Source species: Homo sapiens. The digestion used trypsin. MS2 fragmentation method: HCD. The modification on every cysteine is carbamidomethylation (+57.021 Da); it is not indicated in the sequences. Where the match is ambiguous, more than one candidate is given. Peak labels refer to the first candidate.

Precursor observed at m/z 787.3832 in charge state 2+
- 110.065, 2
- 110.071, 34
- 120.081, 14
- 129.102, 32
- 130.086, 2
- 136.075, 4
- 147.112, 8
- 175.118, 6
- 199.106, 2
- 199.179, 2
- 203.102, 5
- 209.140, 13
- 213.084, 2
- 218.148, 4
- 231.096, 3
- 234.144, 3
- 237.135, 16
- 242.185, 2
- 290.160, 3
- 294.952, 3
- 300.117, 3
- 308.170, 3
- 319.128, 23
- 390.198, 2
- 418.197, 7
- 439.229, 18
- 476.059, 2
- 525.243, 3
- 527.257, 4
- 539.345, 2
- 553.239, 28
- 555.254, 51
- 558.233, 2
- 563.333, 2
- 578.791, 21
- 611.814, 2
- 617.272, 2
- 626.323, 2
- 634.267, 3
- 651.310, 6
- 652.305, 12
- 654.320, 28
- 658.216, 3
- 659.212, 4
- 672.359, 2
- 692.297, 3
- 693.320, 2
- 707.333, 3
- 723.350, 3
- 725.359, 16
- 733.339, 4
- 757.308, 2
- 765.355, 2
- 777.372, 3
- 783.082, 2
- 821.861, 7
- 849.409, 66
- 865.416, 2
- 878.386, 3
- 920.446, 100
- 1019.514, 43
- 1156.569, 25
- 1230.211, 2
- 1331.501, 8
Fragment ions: 175.118 [y1 +R] | 439.229 [y3 +TY] | 651.310 [y5 +PD] | 849.409 [y7 +PT] | 920.446 [y8 +A] | 1019.514 [y9 +V] | 1156.569 [y10 +H] | 578.791 [y10 2+] | 319.128 [b2 +(ac)-EF] | 418.197 [b3 +V] | 555.254 [b4 +H] | 654.320 [b5 +V] | 725.359 [b6 +A] | 390.198 [a3] | 527.257 [a4] | 199.106 [int. PT] | 209.140 [int. VH-CO] | 213.084 [int. PD] | 237.135 [int. VH] | 308.170 [int. HVA] | 110.071 [immonium H] | 120.081 [immonium F] | 136.075 [immonium Y]
Best match: (ac)-EFVHVAPTPDTYR
Match probability: 99%
Intensity explained: 74%
Cleavages seen: 8 of 12
Protein: Ethanolamine-phosphate phospho-lyase (ETNPPL, Q8TBG4)
Protein's organism: Homo sapiens
Measured neutral mass: 1572.752 Da
Order not shown by the fragments: E1-F2, P7-T8, P9-D10, T11-Y12